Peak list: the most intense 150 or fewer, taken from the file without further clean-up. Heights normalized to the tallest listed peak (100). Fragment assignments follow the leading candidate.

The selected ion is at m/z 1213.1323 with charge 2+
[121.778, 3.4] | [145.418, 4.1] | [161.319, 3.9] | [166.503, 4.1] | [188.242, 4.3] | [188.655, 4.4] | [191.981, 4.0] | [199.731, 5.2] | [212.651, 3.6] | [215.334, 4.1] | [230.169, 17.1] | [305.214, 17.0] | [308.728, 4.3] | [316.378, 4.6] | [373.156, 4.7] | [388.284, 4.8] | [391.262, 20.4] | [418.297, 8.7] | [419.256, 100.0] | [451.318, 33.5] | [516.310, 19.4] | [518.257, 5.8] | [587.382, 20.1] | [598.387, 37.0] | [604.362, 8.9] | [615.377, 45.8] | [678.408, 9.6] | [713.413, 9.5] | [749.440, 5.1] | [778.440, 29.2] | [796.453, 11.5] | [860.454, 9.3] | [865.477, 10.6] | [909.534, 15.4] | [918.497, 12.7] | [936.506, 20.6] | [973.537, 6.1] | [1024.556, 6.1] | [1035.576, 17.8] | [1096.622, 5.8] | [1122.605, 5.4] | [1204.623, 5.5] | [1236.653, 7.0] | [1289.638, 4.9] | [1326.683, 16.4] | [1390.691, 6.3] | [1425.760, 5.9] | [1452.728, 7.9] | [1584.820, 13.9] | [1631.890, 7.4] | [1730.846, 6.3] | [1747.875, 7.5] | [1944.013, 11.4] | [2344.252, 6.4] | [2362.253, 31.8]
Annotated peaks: 451.318 -> y1, 598.387 -> y2, 713.413 -> y3, 860.454 -> y4, 973.537 -> y5, 1390.691 -> y9, 419.256 -> b1, 516.310 -> b2, 615.377 -> b3, 778.440 -> b4, 865.477 -> b5, 936.506 -> b6, 1035.576 -> b7, 1122.605 -> b8, 1236.653 -> b9, 1452.728 -> b11, 796.453 -> y4-CH4SO, 909.534 -> y5-CH4SO, 1024.556 -> y6-CH4SO, 1326.683 -> y9-CH4SO, 1425.760 -> y10-CH4SO, 918.497 -> b6-H2O, 391.262 -> a1, 587.382 -> a3, 1204.623 -> prec-NH3++, 518.257 -> internal PVYSA, 305.214 -> whole tag
Candidate: [+304.2071]-NPVYSAVSNTDLM[+15.9949]DFK[+304.2071] [near certain, 99%]
Formula: C95[13C]14H171N21[15N]4O34S
Cleavages seen: 14 of 15
Organism: Mus musculus
Observed mass: 2424.250 Da
Specificity: one end was not made by the enzyme
Stretches of unproven order: T10-D11

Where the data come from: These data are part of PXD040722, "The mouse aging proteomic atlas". The sample is from Mus musculus. The sample: strain: C57BL/6J; genotype: wild type; mixed in run: ages 6, 15, 24 and 30 months. The digesting enzyme was trypsin. Mass spectrometer: Orbitrap Fusion Lumos.